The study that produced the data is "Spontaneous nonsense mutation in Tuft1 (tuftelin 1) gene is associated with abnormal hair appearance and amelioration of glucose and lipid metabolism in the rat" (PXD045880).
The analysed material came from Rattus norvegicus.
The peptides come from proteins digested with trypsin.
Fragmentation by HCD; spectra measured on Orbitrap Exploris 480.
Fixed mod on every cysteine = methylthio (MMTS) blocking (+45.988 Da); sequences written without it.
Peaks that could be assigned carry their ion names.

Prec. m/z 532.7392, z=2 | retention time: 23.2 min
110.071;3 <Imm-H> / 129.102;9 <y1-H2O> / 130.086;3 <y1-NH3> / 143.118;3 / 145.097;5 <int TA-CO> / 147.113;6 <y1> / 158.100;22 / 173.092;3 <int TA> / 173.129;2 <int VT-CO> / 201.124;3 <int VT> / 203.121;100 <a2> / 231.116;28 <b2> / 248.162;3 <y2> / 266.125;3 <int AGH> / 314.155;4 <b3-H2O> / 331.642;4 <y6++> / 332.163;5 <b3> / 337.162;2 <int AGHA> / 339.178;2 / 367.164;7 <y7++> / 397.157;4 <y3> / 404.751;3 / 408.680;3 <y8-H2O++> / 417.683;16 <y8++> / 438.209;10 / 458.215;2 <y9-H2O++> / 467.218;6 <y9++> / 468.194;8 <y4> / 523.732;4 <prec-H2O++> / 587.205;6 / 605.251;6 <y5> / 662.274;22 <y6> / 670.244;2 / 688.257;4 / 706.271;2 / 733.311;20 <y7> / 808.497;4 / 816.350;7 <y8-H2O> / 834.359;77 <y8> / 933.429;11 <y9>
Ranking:
1. MVTAGHACTK, probability 99%
Mods: only the fixed ones
Monoisotopic mass: 1063.4613 Da
Precursor mass error: +2.4 ppm
Share of listed intensity explained: 87%
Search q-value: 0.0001
Source protein: Fructose-bisphosphate aldolase (Aldob, F7FHU2)
Observed mass: 1063.464 Da